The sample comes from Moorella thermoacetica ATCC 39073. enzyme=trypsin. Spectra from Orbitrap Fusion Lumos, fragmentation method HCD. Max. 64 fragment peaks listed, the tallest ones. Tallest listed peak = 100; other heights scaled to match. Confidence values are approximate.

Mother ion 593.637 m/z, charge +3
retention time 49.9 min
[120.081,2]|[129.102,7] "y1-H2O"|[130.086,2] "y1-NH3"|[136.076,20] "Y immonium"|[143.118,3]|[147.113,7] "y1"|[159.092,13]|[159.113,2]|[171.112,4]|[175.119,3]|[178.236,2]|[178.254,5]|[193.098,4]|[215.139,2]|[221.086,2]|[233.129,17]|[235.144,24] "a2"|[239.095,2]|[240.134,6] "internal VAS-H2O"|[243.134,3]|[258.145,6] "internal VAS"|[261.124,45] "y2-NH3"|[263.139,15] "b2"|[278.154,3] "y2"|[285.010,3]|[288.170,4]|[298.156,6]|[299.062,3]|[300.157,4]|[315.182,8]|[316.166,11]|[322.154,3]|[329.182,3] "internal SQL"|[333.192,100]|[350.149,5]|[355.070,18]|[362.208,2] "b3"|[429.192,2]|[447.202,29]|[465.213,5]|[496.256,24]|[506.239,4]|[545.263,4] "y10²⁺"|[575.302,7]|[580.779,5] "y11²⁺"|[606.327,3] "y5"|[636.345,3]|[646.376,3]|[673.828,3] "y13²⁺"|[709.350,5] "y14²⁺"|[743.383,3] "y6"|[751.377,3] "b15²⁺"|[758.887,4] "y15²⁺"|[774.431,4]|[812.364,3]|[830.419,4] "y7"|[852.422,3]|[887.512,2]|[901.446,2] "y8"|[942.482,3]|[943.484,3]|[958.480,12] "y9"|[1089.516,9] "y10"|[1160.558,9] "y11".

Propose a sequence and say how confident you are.
VYVASVAMGASHSQLMK
Match confidence: confident, 99%

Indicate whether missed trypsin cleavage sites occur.
Missed cleavages: none.

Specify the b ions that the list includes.
b2, b3 and b15.

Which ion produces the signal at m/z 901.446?
m/z 901.446: y8, the last 8 residues (ASHSQLMK), charge 1+.